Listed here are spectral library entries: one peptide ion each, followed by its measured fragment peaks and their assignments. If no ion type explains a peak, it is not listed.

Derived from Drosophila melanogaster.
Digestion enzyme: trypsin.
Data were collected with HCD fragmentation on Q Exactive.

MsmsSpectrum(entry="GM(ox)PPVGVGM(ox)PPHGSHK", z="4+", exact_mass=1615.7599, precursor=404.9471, peaks=[(110.07, 441, "immonium H"), (129.10, 1000, "y1-18"), (130.09, 240, "y1-17"), (147.11, 291, "y1"), (205.06, 538, "b2"), (214.12, 275, "int(GVG)"), (294.18, 134, "int(PPV)"), (331.67, 78, "y6^2+"), (335.17, 102, "b4-64"), (351.20, 77, "int(PPVG)"), (361.15, 86, "int(GVGM(ox))"), (371.19, 163, "y7-18^2+"), (380.20, 347, "y7^2+"), (399.17, 525, "b4"), (428.22, 126, "y4"), (482.23, 121, "y9^2+"), (491.26, 143, "b6-64"), (555.26, 175, "b6"), (565.28, 93, "y5"), (662.33, 107, "y6"), (741.38, 107, "y7-18"), (759.39, 659, "y7")])
Confidence: confident

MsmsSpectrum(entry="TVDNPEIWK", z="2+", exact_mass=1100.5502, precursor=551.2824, peaks=[(102.06, 54, "immonium E"), (129.10, 188, "y1-18"), (130.09, 93, "y1-17"), (147.11, 157, "y1"), (159.09, 215, "immonium W"), (173.13, 1000, "a2"), (201.12, 210, "b2"), (333.19, 168, "y2"), (340.19, 97, "int(PEI)"), (446.28, 63, "y3"), (456.17, 149, "int(DNPE)"), (672.37, 144, "y5"), (786.41, 60, "y6"), (901.44, 159, "y7")])
Confidence: confident